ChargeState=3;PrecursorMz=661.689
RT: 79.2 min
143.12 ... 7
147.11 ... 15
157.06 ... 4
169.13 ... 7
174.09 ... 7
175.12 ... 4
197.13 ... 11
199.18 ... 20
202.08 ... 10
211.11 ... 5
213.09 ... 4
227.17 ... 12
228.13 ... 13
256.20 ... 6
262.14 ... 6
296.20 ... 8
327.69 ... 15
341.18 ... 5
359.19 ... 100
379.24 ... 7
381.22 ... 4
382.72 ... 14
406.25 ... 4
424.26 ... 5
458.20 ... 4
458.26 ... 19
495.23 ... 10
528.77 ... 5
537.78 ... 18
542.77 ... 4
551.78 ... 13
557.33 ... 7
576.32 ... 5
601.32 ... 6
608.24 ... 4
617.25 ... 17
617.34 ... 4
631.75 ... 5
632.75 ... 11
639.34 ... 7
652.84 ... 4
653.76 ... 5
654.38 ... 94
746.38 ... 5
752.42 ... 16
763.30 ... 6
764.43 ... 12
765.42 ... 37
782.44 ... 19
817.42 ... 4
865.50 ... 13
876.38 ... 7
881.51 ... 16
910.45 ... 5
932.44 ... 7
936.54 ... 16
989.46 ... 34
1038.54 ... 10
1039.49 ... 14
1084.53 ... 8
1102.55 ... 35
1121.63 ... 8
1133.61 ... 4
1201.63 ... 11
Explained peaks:
359.19	y3
654.38	y6
765.42	y7-17
1102.55	b10
989.46	b9
199.18	a2
782.44	y7
458.26	y4
881.51	y8
327.69	y6(2+)
147.11	y1
382.72	y7-18(2+)
551.78	b10(2+)
228.13	VQ internal
227.17	b2
764.43	y7-18
197.13	PV internal
1201.63	b11
495.23	b9(2+)
1038.54	b10-64
1084.53	b10-18
296.20	PVV internal
169.13	PV-28 internal
557.33	y5
932.44	b8
262.14	y2
601.32	b11(2+)
424.26	VQPV internal
746.38	b6
341.18	y3-18
617.34	b5
817.42	b7
542.77	b10-18(2+)
213.09	PD internal
Candidate sequences:
1) ILDKM[Oxidation]EADGLVQPVVPDK	99%
PTMs: oxidation on M5
Matched intensity: 72%
Backbone bonds with an ion: 14 of 17
Source protein: ABC transporter ATP-binding protein ARB1 (ARB1, P40024)
Location: 359-376
Organism: Saccharomyces cerevisiae
Order not shown by the fragments: D3-M5

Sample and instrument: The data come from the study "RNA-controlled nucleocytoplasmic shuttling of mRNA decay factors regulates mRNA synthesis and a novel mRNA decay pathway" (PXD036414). The sample is from Saccharomyces cerevisiae. Sample conditions: treatment: anti-FLAG pull-down (bait Xrn1-FLAG); extract: SDS-PAGE in-gel tryptic digest. enzyme=trypsin. Fragmentation by HCD; spectra measured on Q Exactive.